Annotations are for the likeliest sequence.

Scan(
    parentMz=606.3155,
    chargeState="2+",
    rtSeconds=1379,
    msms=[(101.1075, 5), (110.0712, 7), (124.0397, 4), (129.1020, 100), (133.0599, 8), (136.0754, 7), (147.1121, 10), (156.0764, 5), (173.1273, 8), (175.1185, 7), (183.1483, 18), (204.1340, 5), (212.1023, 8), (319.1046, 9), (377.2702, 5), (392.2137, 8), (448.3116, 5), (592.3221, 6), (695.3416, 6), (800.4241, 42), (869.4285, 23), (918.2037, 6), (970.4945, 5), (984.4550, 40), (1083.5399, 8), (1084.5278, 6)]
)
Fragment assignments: {"a1": 101.1075, "y1-18": 129.1020, "imm(Y)": 136.0754, "y1": 147.1121, "y4": 392.2137, "y6": 592.3221, "y9": 869.4285, "y10": 984.4550, "y11": 1083.5399}
Suggested sequence: KVDGGYSLTGSK
P(correct): 0.99
Modifications: none; Precursor mass error: -2.4 ppm; Intensity explained: 57%; Observed mass: 1210.616 Da

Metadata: enzyme=trypsin. Instrument = Q Exactive.